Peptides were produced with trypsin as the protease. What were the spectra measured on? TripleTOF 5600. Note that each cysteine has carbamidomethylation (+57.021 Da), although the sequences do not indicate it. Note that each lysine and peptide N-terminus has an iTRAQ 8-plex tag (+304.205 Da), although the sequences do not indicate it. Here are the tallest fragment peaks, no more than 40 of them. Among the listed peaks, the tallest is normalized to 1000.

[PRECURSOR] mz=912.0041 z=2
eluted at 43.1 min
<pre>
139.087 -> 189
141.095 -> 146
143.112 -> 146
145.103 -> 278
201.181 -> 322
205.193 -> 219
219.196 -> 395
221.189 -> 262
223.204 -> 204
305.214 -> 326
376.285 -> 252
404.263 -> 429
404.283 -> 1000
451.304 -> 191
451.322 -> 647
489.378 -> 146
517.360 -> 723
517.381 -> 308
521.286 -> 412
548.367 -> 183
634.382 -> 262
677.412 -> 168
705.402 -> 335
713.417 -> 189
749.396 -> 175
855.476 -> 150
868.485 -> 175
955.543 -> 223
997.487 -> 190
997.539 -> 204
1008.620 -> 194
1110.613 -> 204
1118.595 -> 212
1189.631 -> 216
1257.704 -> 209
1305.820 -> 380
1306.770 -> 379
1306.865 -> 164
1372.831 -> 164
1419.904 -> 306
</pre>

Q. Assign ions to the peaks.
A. [(451.322, "y1 +K"), (713.417, "y3 +FD"), (955.543, "y5 +EI"), (1118.595, "y6 +Y"), (1189.631, "y7 +A"), (521.286, "b2 +SE"), (634.382, "b3 +L"), (705.402, "b4 +A"), (868.485, "b5 +Y"), (1110.613, "b7 +EI"), (677.412, "a4"), (305.214, "cleaved tag")]

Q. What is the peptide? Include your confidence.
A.
- SELAYEIFDK (prob. 99%)

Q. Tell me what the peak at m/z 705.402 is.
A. Ion b4 is the peak at m/z 705.402: the first 4 residues (SELA), charge 1+.

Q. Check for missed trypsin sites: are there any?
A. The peptide contains none.

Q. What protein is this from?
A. Myomesin 2 (MYOM2, A0ABI7VVK2), residues 1061 to 1070.

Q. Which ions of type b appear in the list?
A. b2, b3, b4, b5 and b7.